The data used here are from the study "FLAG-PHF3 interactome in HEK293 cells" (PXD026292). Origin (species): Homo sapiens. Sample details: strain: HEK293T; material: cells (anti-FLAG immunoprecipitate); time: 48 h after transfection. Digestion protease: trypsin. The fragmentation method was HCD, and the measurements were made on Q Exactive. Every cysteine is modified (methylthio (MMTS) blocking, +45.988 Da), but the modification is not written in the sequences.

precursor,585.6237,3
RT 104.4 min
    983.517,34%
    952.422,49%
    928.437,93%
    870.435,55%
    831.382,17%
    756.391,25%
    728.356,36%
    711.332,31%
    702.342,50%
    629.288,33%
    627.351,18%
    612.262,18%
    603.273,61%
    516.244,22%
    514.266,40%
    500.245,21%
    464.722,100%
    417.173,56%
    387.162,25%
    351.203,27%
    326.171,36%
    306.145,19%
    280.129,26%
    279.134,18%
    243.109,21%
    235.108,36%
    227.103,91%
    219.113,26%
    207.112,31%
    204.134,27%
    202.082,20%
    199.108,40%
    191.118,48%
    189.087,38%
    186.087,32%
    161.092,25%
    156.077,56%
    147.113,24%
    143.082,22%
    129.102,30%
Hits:
#1 NSGQIEVVPEVSVSSSH: confident
Chemical formula: C73H119N21O29 | Mass error: +0.6 ppm | Matched intensity: 58% | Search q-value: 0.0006 | Species: Homo sapiens | Precursor neutral mass: 1753.849 Da
Ion assignments:
156.077	y1 +H
243.109	y2 +S
417.173	y4 +SS
516.244	y5 +V
603.273	y6 +S
702.342	y7 +V
831.382	y8 +E
928.437	y9 +P
464.722	y9²⁺
202.082	b2 +NS
387.162	b4 +GQ
500.245	b5 +I
629.288	b6 +E
728.356	b7 +V
612.262	b6-NH3
711.332	b7-NH3
186.087	internal GQ
199.108	internal PE-CO
227.103	internal PE
326.171	internal VPE